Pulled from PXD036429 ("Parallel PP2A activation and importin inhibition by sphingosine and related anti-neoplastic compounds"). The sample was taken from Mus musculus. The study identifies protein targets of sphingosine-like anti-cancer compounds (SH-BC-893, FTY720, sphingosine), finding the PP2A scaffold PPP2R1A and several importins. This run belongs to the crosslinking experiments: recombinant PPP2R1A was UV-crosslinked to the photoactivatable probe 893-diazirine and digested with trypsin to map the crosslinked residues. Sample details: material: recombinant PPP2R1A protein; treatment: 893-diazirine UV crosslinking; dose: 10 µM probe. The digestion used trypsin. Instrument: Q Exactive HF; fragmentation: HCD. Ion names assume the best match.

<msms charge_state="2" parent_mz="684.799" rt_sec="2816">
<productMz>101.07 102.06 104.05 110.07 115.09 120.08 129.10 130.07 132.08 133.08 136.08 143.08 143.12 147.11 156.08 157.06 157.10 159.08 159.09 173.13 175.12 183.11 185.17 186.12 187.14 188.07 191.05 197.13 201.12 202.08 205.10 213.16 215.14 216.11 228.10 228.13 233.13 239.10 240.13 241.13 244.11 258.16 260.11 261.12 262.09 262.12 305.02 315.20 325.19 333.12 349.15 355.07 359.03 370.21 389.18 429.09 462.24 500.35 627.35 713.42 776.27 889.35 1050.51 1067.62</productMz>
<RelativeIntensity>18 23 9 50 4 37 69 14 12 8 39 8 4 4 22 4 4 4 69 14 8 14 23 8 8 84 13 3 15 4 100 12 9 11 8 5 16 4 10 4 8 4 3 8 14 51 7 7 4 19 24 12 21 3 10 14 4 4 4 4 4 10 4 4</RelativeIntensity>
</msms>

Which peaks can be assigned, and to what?
y1 = 205.10, y2 = 262.12, y3 = 349.15, y4 = 462.24, b2 = 191.05, b3 = 262.09, b4 = 333.12, y2-H2O = 244.11, b9-H2O = 776.27, b10-H2O = 889.35, E immonium = 102.06, W immonium = 159.09

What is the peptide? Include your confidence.
1) SCAAAGTECLISGW: 99%

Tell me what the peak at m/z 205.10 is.
The annotation at m/z 205.10 is y1, which stands for the last residue (W), charge 1+.

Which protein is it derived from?
Trypsin (P00761, Sus scrofa), residues 116 to 129.

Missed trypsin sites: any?
No site was missed.

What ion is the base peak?
The identity of the m/z 205.10 peak is y1: the last residue (W), charge 1+.